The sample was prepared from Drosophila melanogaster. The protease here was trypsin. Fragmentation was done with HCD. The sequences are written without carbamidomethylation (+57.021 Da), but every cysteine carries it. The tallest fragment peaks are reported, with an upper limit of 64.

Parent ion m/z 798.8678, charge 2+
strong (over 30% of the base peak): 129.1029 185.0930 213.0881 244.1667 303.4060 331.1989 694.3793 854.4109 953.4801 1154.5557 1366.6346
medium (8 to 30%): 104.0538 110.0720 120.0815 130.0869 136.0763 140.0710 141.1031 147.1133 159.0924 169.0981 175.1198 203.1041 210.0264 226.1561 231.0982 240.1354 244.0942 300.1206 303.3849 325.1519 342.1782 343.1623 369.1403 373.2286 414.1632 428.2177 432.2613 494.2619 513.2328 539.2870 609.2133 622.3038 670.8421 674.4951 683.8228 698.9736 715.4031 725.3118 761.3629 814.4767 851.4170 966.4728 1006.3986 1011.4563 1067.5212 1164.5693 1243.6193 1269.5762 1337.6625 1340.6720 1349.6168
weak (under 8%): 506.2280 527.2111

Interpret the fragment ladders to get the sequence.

In neutral form, the 2+ precursor at m/z 798.8678 has a mass of 1595.721 Da.

We read the y series from the C-terminus, starting from water plus a proton (19.018):
y1 147.1133: +128.0955 = K
y2 244.1667: +97.0534 = P
y3 331.1989: +87.0322 = S
y4 494.2619: +163.0630 = Y
y6 694.3793: +200.1174 = a gap that may be L/I + S, or T + V (this step gives no order)
y7 854.4109: +160.0316 = C(+57.02)
y8 953.4801: +99.0692 = V
y9 1067.5212: +114.0411 = N
y10 1154.5557: +87.0345 = S
y11 1269.5762: +115.0205 = D
y12 1366.6346: +97.0584 = P
Between the last y ion and the whole peptide (MH+): 230.09 = a gap that may be E + T, or M + V (this step gives no order)

The steps fix <gap 230.09>PDSNVC<gap 200.1174>YSPK, where a mass stands for residues that they leave open.

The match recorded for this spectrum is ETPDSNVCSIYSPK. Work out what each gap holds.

ET weighs 230.090, for the gap of 230.09.
SI weighs 200.116, for the gap of 200.1174.
Total: 1595.714 Da calculated, 1595.721 Da from the precursor.

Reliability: 99%
Peak assignments: y1-H2O 129.10; y1-NH3 130.09; immonium Y 136.08; y1 147.11; internal SP 185.09; a2 203.10; b2-H2O 213.09; y2-H2O 226.16; b2 231.10; y2 244.17; internal PDS 300.12; y3 331.20; internal PDSN 414.16; y4 494.26; internal PDSNV 513.23; y12(2+) 683.82; y6 694.38; b7-H2O 725.31; y7 854.41; y8 953.48; y9 1067.52; y10 1154.56; y11 1269.58; y12-NH3 1349.62; y12 1366.63